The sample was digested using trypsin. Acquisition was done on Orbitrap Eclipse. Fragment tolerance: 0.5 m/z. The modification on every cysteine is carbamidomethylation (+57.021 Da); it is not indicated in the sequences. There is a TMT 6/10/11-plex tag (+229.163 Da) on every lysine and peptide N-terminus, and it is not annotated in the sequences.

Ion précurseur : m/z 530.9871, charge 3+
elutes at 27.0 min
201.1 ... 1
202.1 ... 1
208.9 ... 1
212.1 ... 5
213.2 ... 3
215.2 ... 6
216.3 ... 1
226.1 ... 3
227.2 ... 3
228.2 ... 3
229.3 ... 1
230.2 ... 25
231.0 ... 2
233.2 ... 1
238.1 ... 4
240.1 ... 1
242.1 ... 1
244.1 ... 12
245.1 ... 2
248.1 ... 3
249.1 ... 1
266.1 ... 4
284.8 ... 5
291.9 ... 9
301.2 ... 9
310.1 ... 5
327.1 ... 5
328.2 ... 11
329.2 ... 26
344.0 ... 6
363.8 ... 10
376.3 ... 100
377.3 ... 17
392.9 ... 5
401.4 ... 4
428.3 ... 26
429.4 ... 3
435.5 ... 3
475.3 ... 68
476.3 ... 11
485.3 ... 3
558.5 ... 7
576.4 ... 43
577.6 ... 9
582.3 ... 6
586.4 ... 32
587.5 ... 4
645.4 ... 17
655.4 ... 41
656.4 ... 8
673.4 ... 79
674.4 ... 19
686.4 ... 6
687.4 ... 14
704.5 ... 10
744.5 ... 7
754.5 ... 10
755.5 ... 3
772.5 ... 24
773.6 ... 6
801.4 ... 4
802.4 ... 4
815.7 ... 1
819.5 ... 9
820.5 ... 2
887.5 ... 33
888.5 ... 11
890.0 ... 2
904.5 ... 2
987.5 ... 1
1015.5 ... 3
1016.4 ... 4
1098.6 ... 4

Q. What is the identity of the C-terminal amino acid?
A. Residue: lysine (K).

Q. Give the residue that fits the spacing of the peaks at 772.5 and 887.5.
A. Measured gap 115.0 versus residue mass 115.0: a match to aspartate (D).

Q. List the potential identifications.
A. VATASLDQTVK, 99%

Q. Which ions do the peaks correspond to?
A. 376.3: y1 | 475.3: y2 | 576.4: y3 | 704.5: y4 | 819.5: y5 | 329.2: b1 | 772.5: b6 | 887.5: b7 | 1015.5: b8 | 558.5: y3-H2O | 686.4: y4-H2O | 687.4: y4-NH3 | 801.4: y5-H2O | 754.5: b6-H2O | 1098.6: b9-H2O | 301.2: a1 | 377.3: y1 iso1 | 476.3: y2 iso1 | 577.6: y3 iso1 | 755.5: b6-H2O iso1 | 773.6: b6 iso1 | 820.5: y5 iso1 | 888.5: b7 iso1

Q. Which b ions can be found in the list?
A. b1, b6, b7 and b8.

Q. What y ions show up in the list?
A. y1, y2, y3, y4 and y5.